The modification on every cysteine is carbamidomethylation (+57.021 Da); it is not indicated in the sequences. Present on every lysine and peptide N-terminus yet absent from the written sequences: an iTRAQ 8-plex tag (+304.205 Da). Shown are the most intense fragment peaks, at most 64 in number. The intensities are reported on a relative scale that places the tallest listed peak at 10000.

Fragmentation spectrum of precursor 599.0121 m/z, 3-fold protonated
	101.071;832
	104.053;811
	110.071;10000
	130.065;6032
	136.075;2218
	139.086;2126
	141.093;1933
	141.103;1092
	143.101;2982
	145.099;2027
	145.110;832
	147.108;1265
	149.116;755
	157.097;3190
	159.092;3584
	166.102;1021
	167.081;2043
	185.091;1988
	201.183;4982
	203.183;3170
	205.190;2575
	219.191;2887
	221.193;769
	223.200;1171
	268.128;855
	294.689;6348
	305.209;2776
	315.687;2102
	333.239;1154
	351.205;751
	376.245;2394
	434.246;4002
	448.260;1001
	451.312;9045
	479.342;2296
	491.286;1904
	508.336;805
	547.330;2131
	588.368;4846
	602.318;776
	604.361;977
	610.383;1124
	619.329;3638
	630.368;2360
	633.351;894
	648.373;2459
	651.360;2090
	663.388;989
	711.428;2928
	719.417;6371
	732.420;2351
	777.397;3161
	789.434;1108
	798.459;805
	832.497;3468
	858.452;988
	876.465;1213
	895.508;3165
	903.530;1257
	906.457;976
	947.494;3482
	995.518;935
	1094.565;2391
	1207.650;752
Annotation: y1+ +K = 451.31, y2+ +H = 588.37, y2++ = 294.69, b1+ +A = 376.25, b3+ +EN = 619.33, b4+ +L = 732.42, b5+ +G = 789.43, b6+ +S = 876.47, b7+ +A = 947.49, b8+ +F = 1094.57, b9+ +L = 1207.65, b6-H2O+ = 858.45, H immonium = 110.07, tag ion = 305.21
Putative IDs:
1. AENLGSAFLHK, firm
Elemental formula: C67[13C]14H131N21[15N]2O22
Calculated monoisotopic mass: 1794.0249 Da
Mass error: -5.8 ppm
Bonds covered: 9 of 10
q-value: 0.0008
Species: Ctenopharyngodon idella
Order taken from the database: E2-N3

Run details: The digesting enzyme was trypsin. Instrument | Q Exactive.